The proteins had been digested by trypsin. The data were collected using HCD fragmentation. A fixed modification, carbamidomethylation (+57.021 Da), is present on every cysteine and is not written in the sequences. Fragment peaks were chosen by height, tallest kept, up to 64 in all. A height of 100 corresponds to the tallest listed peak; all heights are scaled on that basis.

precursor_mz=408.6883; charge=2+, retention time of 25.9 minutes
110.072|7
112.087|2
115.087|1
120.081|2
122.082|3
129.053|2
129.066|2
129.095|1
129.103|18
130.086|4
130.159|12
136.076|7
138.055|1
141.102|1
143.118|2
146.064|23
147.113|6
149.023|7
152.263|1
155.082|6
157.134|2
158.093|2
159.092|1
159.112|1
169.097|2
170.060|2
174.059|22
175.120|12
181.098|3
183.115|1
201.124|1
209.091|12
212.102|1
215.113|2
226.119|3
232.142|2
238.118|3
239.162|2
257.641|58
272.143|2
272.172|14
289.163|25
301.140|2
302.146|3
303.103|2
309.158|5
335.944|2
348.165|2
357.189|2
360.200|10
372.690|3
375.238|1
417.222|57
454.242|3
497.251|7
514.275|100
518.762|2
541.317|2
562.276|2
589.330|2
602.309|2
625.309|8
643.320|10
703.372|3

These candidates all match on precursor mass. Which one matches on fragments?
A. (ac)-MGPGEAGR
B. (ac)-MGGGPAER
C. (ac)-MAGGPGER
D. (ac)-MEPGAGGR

D, (ac)-MEPGAGGR. Match counts for b and y ions: 4 for A, 3 for B, 3 for C and 10 for D.

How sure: secure
Matched peaks: 112.087 [imm(R-NH3)], 129.066 [GA internal], 146.064 [a1], 155.082 [PG internal], 158.093 [y1-NH3], 174.059 [b1], 175.120 [y1], 215.113 [y2-NH3], 226.119 [PGA internal], 232.142 [y2], 257.641 [y6^2+], 289.163 [y3], 303.103 [b2], 360.200 [y4], 417.222 [y5], 497.251 [y6-NH3], 514.275 [y6], 625.309 [y7-H2O], 643.320 [y7]